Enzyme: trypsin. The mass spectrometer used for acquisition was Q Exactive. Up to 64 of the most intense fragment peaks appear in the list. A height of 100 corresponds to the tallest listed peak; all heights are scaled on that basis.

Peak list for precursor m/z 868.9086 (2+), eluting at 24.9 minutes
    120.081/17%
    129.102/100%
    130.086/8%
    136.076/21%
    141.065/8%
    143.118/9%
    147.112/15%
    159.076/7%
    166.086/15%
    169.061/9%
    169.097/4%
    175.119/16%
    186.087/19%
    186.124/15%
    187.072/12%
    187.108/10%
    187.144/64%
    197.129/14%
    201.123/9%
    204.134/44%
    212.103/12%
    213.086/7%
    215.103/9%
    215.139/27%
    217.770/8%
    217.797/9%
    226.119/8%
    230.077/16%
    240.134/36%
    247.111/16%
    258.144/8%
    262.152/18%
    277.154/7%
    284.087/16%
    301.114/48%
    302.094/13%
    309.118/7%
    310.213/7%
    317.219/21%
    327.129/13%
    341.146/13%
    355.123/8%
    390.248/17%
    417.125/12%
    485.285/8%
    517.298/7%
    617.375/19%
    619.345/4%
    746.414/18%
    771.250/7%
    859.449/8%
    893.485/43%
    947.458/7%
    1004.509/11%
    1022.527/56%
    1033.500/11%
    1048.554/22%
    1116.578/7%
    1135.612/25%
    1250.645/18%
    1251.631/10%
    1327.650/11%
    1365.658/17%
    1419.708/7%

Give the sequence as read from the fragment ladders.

Neutral precursor mass: 1735.803 Da, from m/z 868.9086 at charge 2+.

Beginning at water plus a proton (19.018), read the y ions from the C-terminus:
y1 175.119: +156.101 = R
y2 262.152: +87.033 = S
y3 390.248: +128.096 = K
y5 617.375: +227.127 = a gap that could be A + R, or L/I + N, or Q + V
y6 746.414: +129.039 = E
y7 893.485: +147.071 = F
y8 1022.527: +129.042 = E
y9 1135.612: +113.085 = L/I
y10 1250.645: +115.033 = D
y11 1365.658: +115.013 = D
Step from the final y ion to the whole peptide (MH+): 371.15 = residues not identified by this step

The b ions, taken from the N-terminus, build up from a proton (1.007):
b2 186.087: +185.080 = a gap that could be A + N, or G + Q
b3 301.114: +115.027 = D

Joining the ladders at b 301.114 and y 1365.658: 71.05 = A

That gives [gap 185.080]DADDLEFE[gap 227.127]KSR; these steps do not settle the rest. Read L as L or I.

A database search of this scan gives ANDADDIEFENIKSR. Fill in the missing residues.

185.080 Da is AN, whose residues add up to 185.080.
227.127 Da is NI, whose residues add up to 227.127.
Total: 1735.801 Da calculated, 1735.803 Da from the precursor.

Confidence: very high
Marked peaks: 120.081 = imm(F), 169.061 = b2-NH3, 175.119 = y1, 186.087 = b2, 262.152 = y2, 284.087 = b3-NH3, 301.114 = b3, 355.123 = b4-NH3, 390.248 = y3, 417.125 = internal DADD, 617.375 = y5, 746.414 = y6, 893.485 = y7, 1004.509 = y8-H2O, 1022.527 = y8, 1135.612 = y9, 1250.645 = y10, 1365.658 = y11